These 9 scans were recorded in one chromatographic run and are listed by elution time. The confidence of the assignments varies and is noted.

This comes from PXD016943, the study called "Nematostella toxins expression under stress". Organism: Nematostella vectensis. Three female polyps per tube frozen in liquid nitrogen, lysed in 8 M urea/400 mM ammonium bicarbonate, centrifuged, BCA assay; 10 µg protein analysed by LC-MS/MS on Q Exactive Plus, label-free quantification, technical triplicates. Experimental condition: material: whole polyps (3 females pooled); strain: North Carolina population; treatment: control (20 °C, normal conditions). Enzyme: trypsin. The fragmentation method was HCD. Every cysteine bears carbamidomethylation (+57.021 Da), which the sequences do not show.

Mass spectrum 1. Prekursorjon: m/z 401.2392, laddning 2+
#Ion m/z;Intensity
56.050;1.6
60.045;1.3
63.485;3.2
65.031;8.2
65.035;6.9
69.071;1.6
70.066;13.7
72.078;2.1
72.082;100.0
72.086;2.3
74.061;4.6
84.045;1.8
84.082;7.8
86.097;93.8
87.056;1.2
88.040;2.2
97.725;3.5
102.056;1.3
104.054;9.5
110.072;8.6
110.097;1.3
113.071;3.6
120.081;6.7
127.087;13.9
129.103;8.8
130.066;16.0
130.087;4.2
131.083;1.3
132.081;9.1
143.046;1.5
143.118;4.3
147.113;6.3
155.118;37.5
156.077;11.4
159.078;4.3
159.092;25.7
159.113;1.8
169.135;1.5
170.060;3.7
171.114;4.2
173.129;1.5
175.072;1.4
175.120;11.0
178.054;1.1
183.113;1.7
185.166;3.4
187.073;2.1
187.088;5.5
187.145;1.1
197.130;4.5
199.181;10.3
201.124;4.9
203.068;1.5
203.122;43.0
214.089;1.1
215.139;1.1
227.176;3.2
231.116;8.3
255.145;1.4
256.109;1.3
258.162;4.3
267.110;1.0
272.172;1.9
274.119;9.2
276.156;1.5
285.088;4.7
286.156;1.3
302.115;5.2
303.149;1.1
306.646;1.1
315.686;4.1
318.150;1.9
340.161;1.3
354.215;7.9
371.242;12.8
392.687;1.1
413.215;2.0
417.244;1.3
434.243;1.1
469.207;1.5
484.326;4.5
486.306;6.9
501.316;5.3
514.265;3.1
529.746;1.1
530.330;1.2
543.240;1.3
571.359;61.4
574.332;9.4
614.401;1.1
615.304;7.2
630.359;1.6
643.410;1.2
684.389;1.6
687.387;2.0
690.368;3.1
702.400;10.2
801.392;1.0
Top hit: VAM(ox)LVRP - low
Measured neutral mass: 800.464 Da
Fragment assignments:
70.066 Imm-P
72.082 Imm-V
86.097 Imm-L/I
104.054 Imm-M
143.118 a2
171.114 b2
255.145 y2-NH3
272.172 y2
318.150 b3
354.215 y3-NH3
371.242 y3
484.326 y4
702.400 y6

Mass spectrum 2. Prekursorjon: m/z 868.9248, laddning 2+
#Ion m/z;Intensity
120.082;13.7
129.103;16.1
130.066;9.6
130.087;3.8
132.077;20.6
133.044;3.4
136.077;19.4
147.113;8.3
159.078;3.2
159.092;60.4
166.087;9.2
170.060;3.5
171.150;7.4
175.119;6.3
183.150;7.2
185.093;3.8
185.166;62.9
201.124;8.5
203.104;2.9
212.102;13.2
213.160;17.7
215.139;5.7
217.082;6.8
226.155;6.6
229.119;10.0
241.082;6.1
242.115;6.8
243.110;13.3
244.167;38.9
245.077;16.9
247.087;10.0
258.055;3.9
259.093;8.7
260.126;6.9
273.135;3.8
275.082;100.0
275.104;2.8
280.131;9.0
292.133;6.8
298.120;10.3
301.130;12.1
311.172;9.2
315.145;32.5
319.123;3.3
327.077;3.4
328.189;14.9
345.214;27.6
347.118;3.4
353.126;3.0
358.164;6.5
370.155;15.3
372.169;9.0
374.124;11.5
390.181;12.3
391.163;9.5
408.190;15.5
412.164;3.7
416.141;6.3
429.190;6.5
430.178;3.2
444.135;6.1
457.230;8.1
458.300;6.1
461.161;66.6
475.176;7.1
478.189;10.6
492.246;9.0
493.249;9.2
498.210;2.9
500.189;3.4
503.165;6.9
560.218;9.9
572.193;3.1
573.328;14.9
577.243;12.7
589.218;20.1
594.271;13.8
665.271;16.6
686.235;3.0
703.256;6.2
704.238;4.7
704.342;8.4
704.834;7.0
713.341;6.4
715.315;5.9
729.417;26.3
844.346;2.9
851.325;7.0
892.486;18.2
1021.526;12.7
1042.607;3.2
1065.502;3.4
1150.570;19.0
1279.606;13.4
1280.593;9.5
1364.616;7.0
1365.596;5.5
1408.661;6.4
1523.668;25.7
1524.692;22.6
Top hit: VIDEEEEYGVDITPK isolated at M+1 - high
Explained intensity: 33%
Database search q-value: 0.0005
Measured neutral mass: 1735.835 Da (M+1 peak)
Fragment assignments:
129.103 y1-H2O
130.087 y1-NH3
136.077 Imm-Y
147.113 y1
185.166 a2
213.160 b2
226.155 y2-H2O
244.167 y2
328.189 b3
345.214 y3
358.164 IDE internal
374.124 DEE internal
457.230 b4
458.300 y4
503.165 DEEE internal
573.328 y5
704.834 y12++
715.315 b6
729.417 y7
892.486 y8
1021.526 y9
1150.570 y10
1279.606 y11
1408.661 y12
1523.668 y13

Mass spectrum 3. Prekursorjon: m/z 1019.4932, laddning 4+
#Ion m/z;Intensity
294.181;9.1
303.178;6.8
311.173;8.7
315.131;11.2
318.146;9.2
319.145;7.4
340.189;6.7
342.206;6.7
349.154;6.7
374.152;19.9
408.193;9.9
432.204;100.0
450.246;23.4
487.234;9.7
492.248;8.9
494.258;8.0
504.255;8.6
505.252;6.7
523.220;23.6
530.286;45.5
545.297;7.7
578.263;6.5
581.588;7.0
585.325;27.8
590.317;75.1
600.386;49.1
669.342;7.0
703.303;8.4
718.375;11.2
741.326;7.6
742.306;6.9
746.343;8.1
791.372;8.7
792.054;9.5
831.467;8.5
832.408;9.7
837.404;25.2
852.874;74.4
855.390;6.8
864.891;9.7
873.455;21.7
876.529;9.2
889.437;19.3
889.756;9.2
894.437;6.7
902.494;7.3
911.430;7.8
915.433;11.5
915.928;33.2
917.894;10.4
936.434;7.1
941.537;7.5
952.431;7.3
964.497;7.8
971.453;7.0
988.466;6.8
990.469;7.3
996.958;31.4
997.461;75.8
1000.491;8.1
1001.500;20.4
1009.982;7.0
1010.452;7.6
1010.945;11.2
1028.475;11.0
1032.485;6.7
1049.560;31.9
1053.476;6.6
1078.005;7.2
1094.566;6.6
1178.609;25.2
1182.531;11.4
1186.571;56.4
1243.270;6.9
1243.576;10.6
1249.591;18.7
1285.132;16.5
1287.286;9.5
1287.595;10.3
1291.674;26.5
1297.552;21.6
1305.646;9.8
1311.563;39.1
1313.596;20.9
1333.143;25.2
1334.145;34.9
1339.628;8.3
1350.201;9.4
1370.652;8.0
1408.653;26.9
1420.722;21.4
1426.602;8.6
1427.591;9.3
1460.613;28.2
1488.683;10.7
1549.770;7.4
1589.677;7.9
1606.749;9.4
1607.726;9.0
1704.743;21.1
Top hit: TLMCSDGVTVDKTPPVPGYLYDGADDQDADYLPSLKR isolated at M+2 - fairly high
Explained intensity: 15%
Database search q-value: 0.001
Measured neutral mass: 4073.944 Da (M+2 peak)
Fragment assignments:
600.386 y5
791.372 y21+++
832.408 y15++
876.529 y7
971.453 y17++
1009.982 b19++
1186.571 y21++
1243.270 y34+++
1333.143 y24++
1408.653 b13
1420.722 y12
1488.683 b14-NH3
1606.749 y14

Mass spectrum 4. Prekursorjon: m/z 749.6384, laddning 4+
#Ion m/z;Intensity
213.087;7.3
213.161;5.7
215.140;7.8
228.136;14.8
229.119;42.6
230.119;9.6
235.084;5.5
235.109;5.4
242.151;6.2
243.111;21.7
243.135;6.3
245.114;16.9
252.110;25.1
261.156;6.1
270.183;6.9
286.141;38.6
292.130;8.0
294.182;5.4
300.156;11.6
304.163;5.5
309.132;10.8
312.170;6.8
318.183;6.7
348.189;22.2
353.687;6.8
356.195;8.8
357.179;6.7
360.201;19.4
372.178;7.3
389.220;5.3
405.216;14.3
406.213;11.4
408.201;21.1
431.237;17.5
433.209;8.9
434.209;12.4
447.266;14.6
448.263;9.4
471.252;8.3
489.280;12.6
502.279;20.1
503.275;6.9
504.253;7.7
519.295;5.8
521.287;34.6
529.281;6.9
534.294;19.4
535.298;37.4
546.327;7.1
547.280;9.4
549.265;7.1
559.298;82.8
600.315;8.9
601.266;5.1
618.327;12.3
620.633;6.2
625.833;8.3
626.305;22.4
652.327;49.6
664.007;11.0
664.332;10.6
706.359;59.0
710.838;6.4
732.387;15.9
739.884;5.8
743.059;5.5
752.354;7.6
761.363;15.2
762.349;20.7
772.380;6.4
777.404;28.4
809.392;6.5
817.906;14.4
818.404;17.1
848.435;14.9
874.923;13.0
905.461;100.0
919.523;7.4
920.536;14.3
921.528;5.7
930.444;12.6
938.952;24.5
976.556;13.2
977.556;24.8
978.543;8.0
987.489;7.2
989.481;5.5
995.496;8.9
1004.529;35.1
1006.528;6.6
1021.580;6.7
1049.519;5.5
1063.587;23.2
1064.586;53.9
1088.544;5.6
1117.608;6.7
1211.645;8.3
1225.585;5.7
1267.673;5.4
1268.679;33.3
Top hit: NHGVIMPDANKENTINQLVGAAFGAAGQR isolated at M+2 - high
Explained intensity: 52%
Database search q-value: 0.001
Measured neutral mass: 2994.524 Da (M+2 peak)
Fragment assignments:
213.087 PD internal
213.161 VI internal
215.140 TI internal
228.136 IN internal
235.084 b2-NH3
242.151 QL internal
243.111 NQ internal
252.110 b2
270.183 GVI internal
309.132 b3
353.687 y7++
356.195 INQ internal
360.201 y3
408.201 b4
431.237 y4
502.279 y5
503.275 b5-H2O
504.253 b5-NH3
521.287 b5
559.298 y6
626.305 b17+++
652.327 b6
664.007 b18+++
706.359 y7
710.838 b13++
752.354 b14-H2O++
761.363 b14++
777.404 y8
809.392 b15-NH3++
817.906 b15++
818.404 b15++ 13C
848.435 y9
874.923 b16++
905.461 y10
930.444 b17-NH3++
938.952 b17++
995.496 b18++
1004.529 y11
1117.608 y12

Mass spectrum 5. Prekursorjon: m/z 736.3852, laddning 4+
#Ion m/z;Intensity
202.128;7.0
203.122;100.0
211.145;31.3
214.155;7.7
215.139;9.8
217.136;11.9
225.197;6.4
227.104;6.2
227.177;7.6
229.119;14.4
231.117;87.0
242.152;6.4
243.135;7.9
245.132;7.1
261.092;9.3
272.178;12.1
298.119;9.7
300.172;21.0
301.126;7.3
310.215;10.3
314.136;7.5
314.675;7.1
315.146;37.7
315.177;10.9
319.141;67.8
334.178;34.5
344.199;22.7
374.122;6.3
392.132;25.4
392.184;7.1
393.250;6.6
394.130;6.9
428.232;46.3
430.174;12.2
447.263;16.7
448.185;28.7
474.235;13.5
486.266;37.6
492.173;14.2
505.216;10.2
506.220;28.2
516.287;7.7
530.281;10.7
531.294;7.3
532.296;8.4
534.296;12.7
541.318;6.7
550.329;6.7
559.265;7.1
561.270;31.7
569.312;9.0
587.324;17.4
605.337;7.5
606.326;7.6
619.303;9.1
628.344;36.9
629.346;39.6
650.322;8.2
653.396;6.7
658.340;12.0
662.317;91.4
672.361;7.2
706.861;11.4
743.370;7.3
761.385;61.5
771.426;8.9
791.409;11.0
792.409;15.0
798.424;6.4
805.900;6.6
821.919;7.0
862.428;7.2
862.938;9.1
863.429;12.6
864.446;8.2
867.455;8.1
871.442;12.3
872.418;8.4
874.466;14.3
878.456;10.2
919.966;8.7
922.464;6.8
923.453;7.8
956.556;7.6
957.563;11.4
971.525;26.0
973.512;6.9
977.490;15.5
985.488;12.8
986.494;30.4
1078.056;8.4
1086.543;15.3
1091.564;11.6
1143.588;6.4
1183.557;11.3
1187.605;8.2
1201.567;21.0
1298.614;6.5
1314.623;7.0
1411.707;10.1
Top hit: VMIWQIPEHGLHSNISEPLVTLEYH - high
Mass error: +10.9 ppm
Explained intensity: 58%
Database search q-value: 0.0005
Measured neutral mass: 2941.512 Da
Fragment assignments:
203.122 a2
211.145 IP internal
214.155 QI-CO internal
215.139 TL internal
217.136 MI-CO internal
227.104 PE internal
231.117 b2
242.152 QI internal
243.135 LE internal
245.132 MI internal
272.178 IW-CO internal
300.172 IW internal
310.215 PLV internal
314.136 SEP internal
315.146 WQ internal
319.141 y2
344.199 b3
428.232 IWQ internal
430.174 y3-H2O
448.185 y3
486.266 y8++
530.281 b4
541.318 IWQI internal
561.270 y4
658.340 b5
662.317 y5
743.370 y6-H2O
761.385 y6
771.426 b6
821.919 b14++
867.455 y15-H2O++
874.466 y7
878.456 b15++
971.525 y8
977.490 b17-H2O++
986.494 b17++
1086.543 y19++
1091.564 b19++
1187.605 y10

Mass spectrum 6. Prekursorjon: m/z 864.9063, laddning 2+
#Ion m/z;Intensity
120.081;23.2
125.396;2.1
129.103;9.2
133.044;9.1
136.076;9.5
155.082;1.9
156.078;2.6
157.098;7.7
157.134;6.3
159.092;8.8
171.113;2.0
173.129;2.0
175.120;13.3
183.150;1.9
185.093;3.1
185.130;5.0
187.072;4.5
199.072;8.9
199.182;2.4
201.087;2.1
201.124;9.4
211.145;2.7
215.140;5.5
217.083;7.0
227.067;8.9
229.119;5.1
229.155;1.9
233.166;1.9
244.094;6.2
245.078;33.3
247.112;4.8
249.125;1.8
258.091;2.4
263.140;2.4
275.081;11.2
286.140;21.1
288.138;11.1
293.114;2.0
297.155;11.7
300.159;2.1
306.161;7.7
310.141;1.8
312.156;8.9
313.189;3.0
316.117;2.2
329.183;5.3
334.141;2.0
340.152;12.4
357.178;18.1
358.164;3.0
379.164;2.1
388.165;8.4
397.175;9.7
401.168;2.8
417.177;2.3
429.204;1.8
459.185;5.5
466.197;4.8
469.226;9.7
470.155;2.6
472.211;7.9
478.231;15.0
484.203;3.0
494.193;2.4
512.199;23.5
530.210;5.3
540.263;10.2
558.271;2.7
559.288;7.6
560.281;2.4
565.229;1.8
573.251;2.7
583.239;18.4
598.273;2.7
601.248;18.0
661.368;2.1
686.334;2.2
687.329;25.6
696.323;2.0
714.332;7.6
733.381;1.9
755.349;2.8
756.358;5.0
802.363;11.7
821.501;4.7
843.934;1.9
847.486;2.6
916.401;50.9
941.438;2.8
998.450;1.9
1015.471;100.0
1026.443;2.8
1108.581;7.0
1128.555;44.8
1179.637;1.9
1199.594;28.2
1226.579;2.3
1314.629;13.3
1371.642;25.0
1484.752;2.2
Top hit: EDLGDAIVNDFAYMR - high
Mass error: +9.0 ppm
Explained intensity: 71%
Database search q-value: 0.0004
Measured neutral mass: 1727.798 Da
Fragment assignments:
120.081 Imm-F
136.076 Imm-Y
157.134 AI-CO internal
171.113 LG internal
175.120 y1
185.130 AI internal
187.072 DA internal
201.124 DL-CO internal
217.083 a2
227.067 b2-H2O
229.119 DL internal
244.094 GDA internal
245.078 b2
286.140 DLG internal
300.159 DAI internal
306.161 y2
334.141 DFA internal
340.152 b3-H2O
357.178 LGDA internal
358.164 b3
397.175 b4-H2O
401.168 DLGD internal
469.226 y3
512.199 b5-H2O
530.210 b5
540.263 y4
573.251 a6
583.239 b6-H2O
601.248 b6
686.334 a7
687.329 y5
696.323 b7-H2O
714.332 b7
802.363 y6
916.401 y7
998.450 y8-NH3
1015.471 y8
1128.555 y9
1199.594 y10
1314.629 y11
1371.642 y12

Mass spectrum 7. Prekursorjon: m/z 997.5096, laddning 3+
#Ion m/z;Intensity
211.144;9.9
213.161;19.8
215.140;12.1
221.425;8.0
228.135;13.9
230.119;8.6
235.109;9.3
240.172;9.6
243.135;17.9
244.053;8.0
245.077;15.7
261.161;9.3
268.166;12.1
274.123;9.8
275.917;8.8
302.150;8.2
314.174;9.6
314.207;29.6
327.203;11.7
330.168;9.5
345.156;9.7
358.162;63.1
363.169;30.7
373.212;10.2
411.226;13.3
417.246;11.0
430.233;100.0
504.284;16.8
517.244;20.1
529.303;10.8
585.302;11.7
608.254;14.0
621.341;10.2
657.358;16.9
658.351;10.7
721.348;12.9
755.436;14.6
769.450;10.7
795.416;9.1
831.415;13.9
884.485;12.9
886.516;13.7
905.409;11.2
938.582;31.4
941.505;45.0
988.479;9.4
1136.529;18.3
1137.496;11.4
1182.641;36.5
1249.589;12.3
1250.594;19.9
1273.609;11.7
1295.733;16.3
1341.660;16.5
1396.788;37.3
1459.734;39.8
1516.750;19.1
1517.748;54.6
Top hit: IVESINVIIATYSDEDGPMGNIQVGPEK isolated at M+2 - fairly high
Explained intensity: 30%
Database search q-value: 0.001
Measured neutral mass: 2989.507 Da (M+2 peak)
Fragment assignments:
213.161 b2
314.207 a3
327.203 INV internal
330.168 ESI internal
373.212 y3
411.226 b4-H2O
430.233 y4
529.303 y5
585.302 y11++
657.358 y6
755.436 b7
884.485 y8
941.505 y9
1341.660 y13

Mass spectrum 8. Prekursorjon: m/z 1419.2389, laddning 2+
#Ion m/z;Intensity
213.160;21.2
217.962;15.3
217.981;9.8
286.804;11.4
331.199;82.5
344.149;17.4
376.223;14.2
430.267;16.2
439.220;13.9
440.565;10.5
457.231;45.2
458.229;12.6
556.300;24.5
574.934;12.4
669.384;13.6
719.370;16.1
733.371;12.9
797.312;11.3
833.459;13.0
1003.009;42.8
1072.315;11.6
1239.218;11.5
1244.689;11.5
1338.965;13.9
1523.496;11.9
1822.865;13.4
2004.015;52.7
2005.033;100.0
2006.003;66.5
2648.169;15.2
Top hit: LVEDVLYPPFEDGWGDTLFLVVPSK isolated at M+2 - fairly high
Explained intensity: 55%
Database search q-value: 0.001
Measured neutral mass: 2836.463 Da (M+2 peak)
Fragment assignments:
213.160 b2
331.199 y3
344.149 VED internal
376.223 VLY internal
430.267 y4
439.220 b4-H2O
457.231 b4
556.300 b5
669.384 b6
2004.015 y18
2005.033 y18 13C

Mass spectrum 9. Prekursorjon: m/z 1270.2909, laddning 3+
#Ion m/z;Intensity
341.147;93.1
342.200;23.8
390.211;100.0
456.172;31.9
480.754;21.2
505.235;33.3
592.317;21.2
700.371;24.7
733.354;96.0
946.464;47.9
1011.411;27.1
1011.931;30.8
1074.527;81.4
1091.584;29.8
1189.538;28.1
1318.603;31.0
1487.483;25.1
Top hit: TLPYLVSNVIELLDVDPQ(deam)DYAEEDGANVDLDSQR isolated at M+2 - very low; alternatively TLPYLVSNVIELLDVDPQDYAEEDGANVDLDSQR isolated at M+3 - very low; alternatively TLPYLVSN(deam)VIELLDVDPQDYAEEDGANVDLDSQR isolated at M+2 - very low
The 1 Da shift has two readings: isotope or deamidation.
Measured neutral mass: 3807.851 Da (M+2 peak)
Fragment assignments (best match):
390.211 y3
505.235 y4
733.354 y6
946.464 y8
1011.931 y18++
1074.527 y10
1189.538 y11
1318.603 y12